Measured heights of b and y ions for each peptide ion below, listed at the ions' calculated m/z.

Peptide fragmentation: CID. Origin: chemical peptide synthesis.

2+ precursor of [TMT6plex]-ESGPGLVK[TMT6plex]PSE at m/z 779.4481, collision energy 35
• 332.145 — 2.0 [y3]
• 359.213 — 11.0 [b1]
• 446.245 — 14.0 [b2]
• 503.266 — 8.0 [b3]
• 556.829 — 3.0 [y9(2+)]
• 600.319 — 20.0 [b4]
• 613.879 — 100.0 [b8(2+)]
• 657.341 — 7.0 [b5]
• 662.405 — 3.0 [b9(2+)]
• 689.403 — 21.0 [y4]
• 705.922 — 12.0 [b10(2+)]
• 770.425 — 20.0 [b6]
• 788.472 — 5.0 [y5]
• 869.493 — 20.0 [b7]
• 901.556 — 3.0 [y6]
• 958.577 — 2.0 [y7]
• 1055.630 — 11.0 [y8]
• 1112.651 — 13.0 [y9]
• 1199.683 — 14.0 [y10]
• 1226.751 — 4.0 [b8]

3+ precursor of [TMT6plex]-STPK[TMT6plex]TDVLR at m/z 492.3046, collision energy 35
• 175.119 — 9.0 [y1]
• 288.203 — 2.0 [y2]
• 317.202 — 2.0 [b1]
• 387.271 — 33.0 [y3]
• 418.250 — 4.0 [b2]
• 436.784 — 4.0 [b4(2+)]
• 480.806 — 7.0 [y6(2+)]
• 502.298 — 1.0 [y4]
• 515.303 — 2.0 [b3]
• 529.332 — 7.0 [y7(2+)]
• 544.821 — 100.0 [b6(2+)]
• 579.856 — 6.0 [y8(2+)]
• 594.355 — 31.0 [b7(2+)]
• 603.346 — 3.0 [y5]
• 650.897 — 27.0 [b8(2+)]

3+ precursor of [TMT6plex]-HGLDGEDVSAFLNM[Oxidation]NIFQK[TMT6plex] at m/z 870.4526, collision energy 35
• 367.229 — 1.0 [b1]
• 376.276 — 16.0 [y1]
• 477.230 — 5.0 [b7(2+)]
• 504.334 — 11.0 [y2]
• 513.286 — 4.0 [y6(2+)]
• 526.764 — 6.0 [b8(2+)]
• 537.335 — 2.0 [b3]
• 570.308 — 6.0 [y7(2+)]
• 605.799 — 8.0 [b10(2+)]
• 626.850 — 3.0 [y8(2+)]
• 651.403 — 35.0 [y3]
• 652.362 — 16.0 [b4]
• 679.333 — 14.0 [b11(2+)]
• 700.384 — 8.0 [y9(2+)]
• 709.383 — 3.0 [b5]
• 735.902 — 8.0 [y10(2+)]
• 764.487 — 6.0 [y4]
• 779.418 — 10.0 [y11(2+)]
• 792.896 — 8.0 [b13(2+)]
• 828.953 — 8.0 [y12(2+)]
• 838.426 — 100.0 [b6]
• 878.530 — 7.0 [y5]
• 886.466 — 2.0 [y13(2+)]
• 923.436 — 14.0 [b15(2+)]
• 950.987 — 1.0 [y14(2+)]
• 953.453 — 5.0 [b7]
• 979.978 — 48.0 [b16(2+)]
• 1025.565 — 6.0 [y6]
• 1037.012 — 2.0 [y16(2+)]
• 1052.521 — 7.0 [b8]
• 1053.512 — 16.0 [b17(2+)]
• 1093.554 — 2.0 [y17(2+)]
• 1117.541 — 20.0 [b18(2+)]
• 1122.064 — 3.0 [y18(2+)]
• 1139.553 — 16.0 [b9]
• 1210.590 — 7.0 [b10]
• 1252.692 — 4.0 [y8]
• 1357.659 — 4.0 [b11]
• 1470.743 — 4.0 [b12]
• 1584.786 — 6.0 [b13]

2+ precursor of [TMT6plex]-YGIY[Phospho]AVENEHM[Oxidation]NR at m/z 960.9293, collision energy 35
• 289.162 — 8.0 [y2]
• 393.234 — 33.0 [b1]
• 408.674 — 2.0 [y6(2+)]
• 436.197 — 6.0 [y3]
• 450.255 — 24.0 [b2]
• 473.196 — 55.0 [y7(2+)]
• 522.730 — 15.0 [y8(2+)]
• 558.249 — 6.0 [y9(2+)]
• 563.339 — 47.0 [b3]
• 573.256 — 41.0 [y4]
• 679.763 — 8.0 [y10(2+)]
• 702.299 — 79.0 [y5]
• 736.305 — 16.0 [y11(2+)]
• 743.334 — 24.0 [b10(2+)]
• 764.816 — 10.0 [y12(2+)]
• 806.369 — 50.0 [b4]
• 816.342 — 100.0 [y6]
• 873.873 — 50.0 [b12(2+)]
• 877.406 — 96.0 [b5]
• 945.384 — 70.0 [y7]
• 976.474 — 39.0 [b6]
• 1044.453 — 65.0 [y8]
• 1105.517 — 73.0 [b7]
• 1115.490 — 12.0 [y9]
• 1219.560 — 45.0 [b8]
• 1348.602 — 63.0 [b9]
• 1358.520 — 27.0 [y10]
• 1471.604 — 11.0 [y11]
• 1485.661 — 20.0 [b10]
• 1528.625 — 27.0 [y12]
• 1632.697 — 9.0 [b11]
• 1746.740 — 17.0 [b12]

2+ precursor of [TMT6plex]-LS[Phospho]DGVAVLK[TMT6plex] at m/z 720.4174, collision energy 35
• 343.254 — 10.0 [b1]
• 376.276 — 26.0 [y1]
• 489.360 — 18.0 [y2]
• 510.253 — 4.0 [b2]
• 549.294 — 2.0 [y8(2+)]
• 588.428 — 10.0 [y3]
• 625.280 — 100.0 [b3]
• 659.465 — 23.0 [y4]
• 682.301 — 6.0 [b4]
• 758.534 — 3.0 [y5]
• 781.369 — 11.0 [b5]
• 815.555 — 50.0 [y6]
• 852.407 — 5.0 [b6]
• 930.582 — 22.0 [y7]
• 951.475 — 9.0 [b7]
• 1064.559 — 9.0 [b8]
• 1097.581 — 2.0 [y8]

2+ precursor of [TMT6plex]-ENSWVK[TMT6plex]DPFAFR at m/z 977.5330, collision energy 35
• 376.690 — 2.0 [y6(2+)]
• 473.256 — 2.0 [b2]
• 637.346 — 100.0 [y5]
• 659.364 — 4.0 [b7(2+)]
• 741.409 — 1.0 [y10(2+)]
• 746.367 — 2.0 [b4]
• 752.373 — 1.0 [y6]
• 798.430 — 5.0 [y11(2+)]
• 816.943 — 1.0 [b10(2+)]
• 845.435 — 3.0 [b5]
• 890.477 — 1.0 [b11(2+)]
• 1109.630 — 2.0 [y7]
• 1202.693 — 2.0 [b6]
• 1208.699 — 1.0 [y8]
• 1317.720 — 99.0 [b7]
• 1595.853 — 2.0 [y11]
• 1779.947 — 2.0 [b11]

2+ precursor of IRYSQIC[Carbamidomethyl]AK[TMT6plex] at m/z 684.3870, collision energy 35
• 260.648 — 1.7 [b4(2+)]
• 270.192 — 8.5 [b2]
• 324.677 — 6.8 [b5(2+)]
• 360.717 — 3.4 [y4(2+)]
• 376.276 — 30.5 [y1]
• 381.219 — 3.4 [b6(2+)]
• 424.747 — 3.4 [y5(2+)]
• 433.256 — 6.8 [b3]
• 447.313 — 35.6 [y2]
• 461.234 — 5.1 [b7(2+)]
• 468.263 — 10.2 [y6(2+)]
• 496.753 — 6.8 [b8(2+)]
• 520.288 — 23.7 [b4]
• 549.794 — 8.5 [y7(2+)]
• 607.344 — 100.0 [y3]
• 627.845 — 32.2 [y8(2+)]
• 648.346 — 39.0 [b5]
• 720.428 — 30.5 [y4]
• 761.430 — 8.5 [b6]
• 848.486 — 8.5 [y5]
• 921.461 — 5.1 [b7]
• 935.518 — 20.3 [y6]
• 992.498 — 6.8 [b8]
• 1098.582 — 30.5 [y7]

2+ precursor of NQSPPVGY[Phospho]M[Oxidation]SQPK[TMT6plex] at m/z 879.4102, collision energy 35
• 376.276 — 1.0 [y1]
• 473.328 — 17.0 [y2]
• 623.315 — 2.0 [b6]
• 666.317 — 2.0 [y9(2+)]
• 688.419 — 1.0 [y4]
• 714.843 — 100.0 [y10(2+)]
• 758.359 — 18.0 [y11(2+)]
• 822.389 — 3.0 [y12(2+)]
• 835.455 — 4.0 [y5]
• 1078.484 — 1.0 [y6]
• 1135.506 — 7.0 [y7]
• 1285.492 — 5.0 [b11]
• 1331.627 — 2.0 [y9]
• 1428.680 — 3.0 [y10]

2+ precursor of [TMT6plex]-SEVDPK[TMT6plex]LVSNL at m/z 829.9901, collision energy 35
• 317.202 — 1.0 [b1]
• 446.245 — 6.0 [b2]
• 545.313 — 5.0 [b3]
• 557.837 — 4.0 [y8(2+)]
• 614.371 — 14.0 [b7(2+)]
• 660.340 — 100.0 [b4]
• 663.905 — 26.0 [b8(2+)]
• 671.893 — 2.0 [y10(2+)]
• 707.421 — 10.0 [b9(2+)]
• 764.443 — 26.0 [b10(2+)]
• 999.640 — 78.0 [y7]
• 1114.651 — 4.0 [b6]
• 1213.735 — 3.0 [y9]
• 1342.778 — 2.0 [y10]

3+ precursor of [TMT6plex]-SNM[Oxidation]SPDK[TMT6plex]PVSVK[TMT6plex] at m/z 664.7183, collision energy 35
• 376.276 — 12.5 [y1]
• 562.376 — 12.5 [y3]
• 715.889 — 12.5 [b9(2+)]
• 758.497 — 37.5 [y5]
• 759.405 — 12.5 [b10(2+)]
• 877.392 — 100.0 [b6]